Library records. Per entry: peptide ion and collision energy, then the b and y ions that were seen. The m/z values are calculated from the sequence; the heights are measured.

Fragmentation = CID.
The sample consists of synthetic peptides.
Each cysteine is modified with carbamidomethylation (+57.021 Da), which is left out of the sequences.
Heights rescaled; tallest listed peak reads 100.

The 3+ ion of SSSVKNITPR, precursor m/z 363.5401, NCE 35
136.589 = 1 y2++
175.071 = 22 b2
175.119 = 22 y1
187.113 = 2 y3++
243.655 = 3 y4++
245.137 = 4 b5++
262.103 = 1 b3
272.172 = 37 y2
300.677 = 4 y5++
302.158 = 2 b6++
364.724 = 1 y6++
373.219 = 21 y3
409.224 = 22 b8++
414.259 = 15 y7++
457.751 = 100 b9++
457.775 = 100 y8++
486.303 = 3 y4
489.267 = 6 b5
501.291 = 9 y9++
600.346 = 2 y5
603.310 = 4 b6
716.394 = 2 b7
728.441 = 1 y6
817.441 = 1 b8
827.510 = 1 y7

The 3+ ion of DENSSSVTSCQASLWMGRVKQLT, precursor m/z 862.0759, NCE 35
245.077 = 1 b2
245.155 = 1 y4++
359.120 = 3 b3
361.208 = 1 y3
401.251 = 3 y7++
446.152 = 5 b4
466.771 = 1 y8++
489.303 = 1 y4
533.184 = 7 b5
588.372 = 2 y5
616.353 = 2 y10++
620.216 = 3 b6
659.869 = 3 y11++
719.284 = 4 b7
744.473 = 4 y6
759.417 = 4 y13++
801.494 = 3 y7
820.332 = 7 b8
839.432 = 18 y14++
882.948 = 35 y15++
907.364 = 1 b9
932.535 = 8 y8
933.472 = 100 y16++
983.006 = 40 y17++
998.928 = 3 b18++
1026.522 = 63 y18++
1048.462 = 6 b19++
1070.038 = 53 y19++
1112.510 = 2 b20++
1113.554 = 28 y20++
1118.614 = 5 y9
1170.575 = 22 y21++
1176.539 = 3 b21++
1195.453 = 2 b11
1231.698 = 2 y10
1233.081 = 3 b22++
1266.490 = 1 b12
1318.730 = 1 y11
1353.522 = 1 b13
1389.767 = 1 y12
1466.606 = 1 b14
1517.826 = 1 y13
1783.726 = 1 b16
1865.936 = 1 y16

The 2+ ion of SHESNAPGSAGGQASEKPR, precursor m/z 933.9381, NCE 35
354.141 = 2 b3
400.267 = 9 y3
441.173 = 2 b4
555.216 = 4 b5
616.341 = 12 y5
621.315 = 8 y13++
626.253 = 34 b6
626.271 = 34 b14++
687.378 = 5 y6
713.855 = 3 y15++
723.306 = 4 b7
757.371 = 5 y16++
821.893 = 20 y17++
872.458 = 10 y8
890.422 = 9 y18++
1000.517 = 10 y10
1087.549 = 3 y11
1144.571 = 6 y12
1180.498 = 3 b13
1241.623 = 100 y13
1251.535 = 7 b14
1312.660 = 11 y14
1338.567 = 2 b15
1426.703 = 6 y15
1467.609 = 2 b16
1513.735 = 6 y16
1642.778 = 1 y17

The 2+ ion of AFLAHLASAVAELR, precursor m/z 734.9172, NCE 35
219.113 = 2 b2
288.203 = 11 y2
332.197 = 8 b3
403.234 = 3 b4
417.246 = 4 y3
441.745 = 1 b9++
465.274 = 1 y9++
488.283 = 11 y4
491.279 = 1 b10++
533.804 = 36 y10++
540.293 = 25 b5
569.322 = 16 y11++
587.351 = 11 y5
591.319 = 1 b12++
625.864 = 24 y12++
647.861 = 1 b13++
653.377 = 53 b6
658.388 = 13 y6
699.399 = 3 y13++
724.414 = 19 b7
745.420 = 35 y7
811.446 = 7 b8
816.457 = 100 y8
882.483 = 5 b9
929.541 = 66 y9
981.552 = 11 b10
1052.589 = 5 b11
1066.600 = 38 y10
1137.637 = 11 y11
1181.631 = 12 b12
1250.722 = 2 y12
1294.715 = 2 b13